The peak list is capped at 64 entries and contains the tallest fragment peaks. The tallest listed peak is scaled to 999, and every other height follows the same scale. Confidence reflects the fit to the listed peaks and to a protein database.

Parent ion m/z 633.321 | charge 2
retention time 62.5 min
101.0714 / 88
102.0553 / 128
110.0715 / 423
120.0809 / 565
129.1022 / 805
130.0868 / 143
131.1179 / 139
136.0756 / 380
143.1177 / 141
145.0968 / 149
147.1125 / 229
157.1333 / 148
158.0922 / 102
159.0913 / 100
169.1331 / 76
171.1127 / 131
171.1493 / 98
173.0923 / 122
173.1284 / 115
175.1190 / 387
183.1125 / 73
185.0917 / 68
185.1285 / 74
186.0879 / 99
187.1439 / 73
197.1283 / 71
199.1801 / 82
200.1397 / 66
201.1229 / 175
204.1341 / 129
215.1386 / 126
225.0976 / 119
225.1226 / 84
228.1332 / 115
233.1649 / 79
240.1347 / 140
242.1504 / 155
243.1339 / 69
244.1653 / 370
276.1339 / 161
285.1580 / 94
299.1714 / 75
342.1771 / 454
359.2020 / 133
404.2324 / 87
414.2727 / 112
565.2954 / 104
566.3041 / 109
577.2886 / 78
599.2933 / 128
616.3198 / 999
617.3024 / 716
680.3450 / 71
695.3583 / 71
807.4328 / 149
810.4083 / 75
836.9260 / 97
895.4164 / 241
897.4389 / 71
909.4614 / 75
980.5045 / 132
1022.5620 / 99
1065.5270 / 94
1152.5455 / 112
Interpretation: ISGITDEDFIR
Estimated probability: 90%
Mods: none
Matched intensity: 19%
Bonds covered: 4 of 10
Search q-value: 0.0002
Neutral mass: 1264.627 Da
Order not shown by the fragments: G3-I4, T5-I10
Annotated peaks:
- 120.08: immonium F
- 175.12: y(1)
- 895.42: y(7)
- 201.12: b(2)
- 240.13: b(3)-H2O
- 102.06: immonium E
- 173.13: a(2)
- 1152.55: y(10)
- 158.09: y(1)-NH3
- 1065.53: y(9)
- 183.11: b(2)-H2O

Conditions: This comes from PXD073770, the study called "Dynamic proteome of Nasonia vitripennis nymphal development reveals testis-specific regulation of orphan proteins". Sample organism: Nasonia vitripennis. Enzyme used for proteolysis: trypsin. The instrument was Q Exactive HF.